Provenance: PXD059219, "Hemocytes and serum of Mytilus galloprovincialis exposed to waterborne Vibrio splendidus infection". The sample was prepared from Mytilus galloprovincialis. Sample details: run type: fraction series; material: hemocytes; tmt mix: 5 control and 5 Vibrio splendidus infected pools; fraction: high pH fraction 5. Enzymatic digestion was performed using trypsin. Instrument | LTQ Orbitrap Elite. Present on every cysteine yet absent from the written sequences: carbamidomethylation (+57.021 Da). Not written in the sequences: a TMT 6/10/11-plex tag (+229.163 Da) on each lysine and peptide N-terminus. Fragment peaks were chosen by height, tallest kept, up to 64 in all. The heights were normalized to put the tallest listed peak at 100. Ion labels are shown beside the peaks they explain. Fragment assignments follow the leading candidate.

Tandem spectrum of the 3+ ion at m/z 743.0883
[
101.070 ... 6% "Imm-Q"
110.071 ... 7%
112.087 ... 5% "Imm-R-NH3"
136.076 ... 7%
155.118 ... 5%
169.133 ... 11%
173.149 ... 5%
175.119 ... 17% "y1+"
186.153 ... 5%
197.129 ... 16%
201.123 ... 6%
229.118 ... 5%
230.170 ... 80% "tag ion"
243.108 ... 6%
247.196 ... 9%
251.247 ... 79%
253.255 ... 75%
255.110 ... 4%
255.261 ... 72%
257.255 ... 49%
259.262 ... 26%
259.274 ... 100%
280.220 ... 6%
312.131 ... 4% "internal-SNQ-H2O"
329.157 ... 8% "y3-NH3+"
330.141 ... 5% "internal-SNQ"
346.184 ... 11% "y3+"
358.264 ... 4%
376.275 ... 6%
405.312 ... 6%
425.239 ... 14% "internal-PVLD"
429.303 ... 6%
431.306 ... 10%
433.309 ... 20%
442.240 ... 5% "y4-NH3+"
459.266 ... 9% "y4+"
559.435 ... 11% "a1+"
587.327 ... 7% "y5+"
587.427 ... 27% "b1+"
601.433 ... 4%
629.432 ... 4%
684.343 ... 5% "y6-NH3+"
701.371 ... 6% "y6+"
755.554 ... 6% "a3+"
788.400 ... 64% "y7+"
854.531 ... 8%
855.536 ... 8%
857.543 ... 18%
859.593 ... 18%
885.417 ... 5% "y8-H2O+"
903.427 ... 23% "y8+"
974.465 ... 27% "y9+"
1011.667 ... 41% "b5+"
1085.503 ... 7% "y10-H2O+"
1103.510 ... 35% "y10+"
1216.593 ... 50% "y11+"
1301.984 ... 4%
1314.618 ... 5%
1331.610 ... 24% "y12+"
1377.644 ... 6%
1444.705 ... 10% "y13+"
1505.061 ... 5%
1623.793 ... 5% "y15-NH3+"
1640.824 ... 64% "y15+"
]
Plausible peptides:
- KPVLDIEADSNQLGNR (99%)
PTMs: only the fixed ones | Bond coverage: 13 of 15 | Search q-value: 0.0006 | Order not fixed by the main ion series: P2-V3, G14-N15